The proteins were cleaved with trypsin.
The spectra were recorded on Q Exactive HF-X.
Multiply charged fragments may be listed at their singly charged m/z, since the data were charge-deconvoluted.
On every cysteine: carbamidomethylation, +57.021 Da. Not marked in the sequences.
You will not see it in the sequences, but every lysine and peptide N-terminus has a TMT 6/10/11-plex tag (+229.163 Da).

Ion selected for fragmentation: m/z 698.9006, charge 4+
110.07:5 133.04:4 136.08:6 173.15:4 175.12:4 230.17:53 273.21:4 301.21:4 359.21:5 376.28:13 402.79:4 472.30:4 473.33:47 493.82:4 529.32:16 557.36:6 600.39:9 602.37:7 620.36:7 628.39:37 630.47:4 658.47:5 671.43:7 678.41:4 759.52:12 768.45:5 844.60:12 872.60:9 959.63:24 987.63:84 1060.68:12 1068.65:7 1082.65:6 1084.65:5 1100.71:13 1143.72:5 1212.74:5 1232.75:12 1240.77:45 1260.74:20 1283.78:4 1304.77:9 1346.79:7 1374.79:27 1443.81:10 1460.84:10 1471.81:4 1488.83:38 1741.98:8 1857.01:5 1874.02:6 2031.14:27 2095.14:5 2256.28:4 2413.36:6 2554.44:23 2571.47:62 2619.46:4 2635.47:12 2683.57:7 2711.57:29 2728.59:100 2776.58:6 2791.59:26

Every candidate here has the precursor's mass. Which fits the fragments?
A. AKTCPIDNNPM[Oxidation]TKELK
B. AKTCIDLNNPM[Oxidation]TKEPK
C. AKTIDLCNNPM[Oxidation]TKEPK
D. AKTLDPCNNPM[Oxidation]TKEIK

Best fit: C

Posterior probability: 99%
Fragment matches:
b5 987.63
intact tag 230.17
y2 473.33
y7-CH4SO 1240.77
b9 1488.83
b8 1374.79
y4 959.63
b7 1260.74
y1 376.28
b6 1100.71
b3 759.52
a7 1232.75
a4 844.60
y5 1060.68
a9 1460.84
y7 1304.77
b4 872.60
y11-CH4SO 1741.98
a8 1346.79
y3 602.37
b2 658.47
y6-CH4SO 1143.72
y12-CH4SO 1857.01
b9-NH3 1471.81
b1 301.21
immonium C(cam) 133.04
a2 630.47
a1 273.21
b14-CH4SO 2256.28